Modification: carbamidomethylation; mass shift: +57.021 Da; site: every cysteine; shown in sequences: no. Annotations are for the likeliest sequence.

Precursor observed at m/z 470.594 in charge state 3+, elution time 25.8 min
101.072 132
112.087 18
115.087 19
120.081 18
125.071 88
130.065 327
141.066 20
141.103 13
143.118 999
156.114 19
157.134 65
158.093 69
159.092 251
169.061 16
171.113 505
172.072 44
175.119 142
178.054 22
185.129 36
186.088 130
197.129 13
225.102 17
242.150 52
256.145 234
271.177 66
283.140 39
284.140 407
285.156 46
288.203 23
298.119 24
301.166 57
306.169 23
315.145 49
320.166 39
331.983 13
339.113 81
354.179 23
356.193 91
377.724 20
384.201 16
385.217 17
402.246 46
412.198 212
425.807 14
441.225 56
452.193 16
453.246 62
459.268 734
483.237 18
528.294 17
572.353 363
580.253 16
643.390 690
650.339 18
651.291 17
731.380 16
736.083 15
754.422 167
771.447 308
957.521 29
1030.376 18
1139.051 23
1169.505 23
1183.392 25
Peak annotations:
| m/z | ion |
|---|---|
| 175.119 | y1 |
| 288.203 | y2 |
| 402.246 | y3 |
| 459.268 | y4 |
| 572.353 | y5 |
| 643.390 | y6 |
| 771.447 | y7 |
| 957.521 | y8 |
| 171.113 | b2 |
| 242.150 | b3 |
| 356.193 | b4 |
| 453.246 | b5 |
| 158.093 | y1-17 |
| 271.177 | y2-17 |
| 385.217 | y3-17 |
| 754.422 | y7-17 |
| 143.118 | a2 |
| 157.134 | int(AL-28) |
| 172.072 | int(GN) |
| 185.129 | int(AL) |
| 186.088 | int(AN) |
| 256.145 | int(PW-28) |
| 283.140 | int(ANP) |
| 284.140 | int(PW) |
| 285.156 | int(VAN) |
| 315.145 | int(WQ) |
| 412.198 | int(PWQ) |
| 483.237 | int(PWQA) |
| 101.072 | imm. Q |
| 112.087 | imm. R-17 |
| 159.092 | imm. W |
Best hit: AVANPWQALGNLR
Match confidence: 99%
Modifications: none
Calculated monoisotopic mass: 1408.7575 Da
Explained intensity: 84%
Backbone bonds with an ion: 11 of 12
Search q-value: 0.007
Taxon: Pseudomonas aeruginosa
Measured neutral mass: 1408.760 Da
Peptide ends: one end was not made by the enzyme
Order not fixed by the main ion series: A1-V2

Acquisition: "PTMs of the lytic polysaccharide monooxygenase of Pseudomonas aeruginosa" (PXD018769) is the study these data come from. Organism of origin: Pseudomonas aeruginosa. Post-translational modifications of the lytic polysaccharide monooxygenase CbpD from Pseudomonas aeruginosa were characterised by mass spectrometry. The purified protein was digested with trypsin or chymotrypsin. Conditions of this sample: material: purified CbpD protein. Proteins were cut into peptides with trypsin. The mass spectrometer was Q Exactive.